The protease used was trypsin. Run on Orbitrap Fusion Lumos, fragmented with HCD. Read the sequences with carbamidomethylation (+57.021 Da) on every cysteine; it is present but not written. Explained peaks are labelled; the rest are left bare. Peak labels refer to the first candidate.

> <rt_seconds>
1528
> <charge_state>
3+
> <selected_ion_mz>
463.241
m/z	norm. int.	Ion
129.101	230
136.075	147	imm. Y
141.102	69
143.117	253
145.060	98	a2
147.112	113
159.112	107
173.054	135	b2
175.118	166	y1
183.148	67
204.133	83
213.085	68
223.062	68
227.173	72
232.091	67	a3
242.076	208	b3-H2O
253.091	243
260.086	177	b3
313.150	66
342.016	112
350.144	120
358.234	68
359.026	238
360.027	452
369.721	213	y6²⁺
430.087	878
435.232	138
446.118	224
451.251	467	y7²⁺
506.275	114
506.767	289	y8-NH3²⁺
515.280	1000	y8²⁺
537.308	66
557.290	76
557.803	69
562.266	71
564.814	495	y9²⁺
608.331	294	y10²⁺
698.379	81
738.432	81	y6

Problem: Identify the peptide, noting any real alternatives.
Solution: DGSVQYPVNRPR (confidence 0.99)

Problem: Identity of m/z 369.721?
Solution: That peak, m/z 369.721, is y6²⁺: the last 6 residues (PVNRPR), charge 2+.

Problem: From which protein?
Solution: Hyaluronan and proteoglycan link protein 4 (HAPLN4, Q86UW8), residues 216 to 227.

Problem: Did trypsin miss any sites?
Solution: None present.

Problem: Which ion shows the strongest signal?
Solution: At m/z 515.280: y8²⁺, corresponding to the last 8 residues (QYPVNRPR), charge 2+.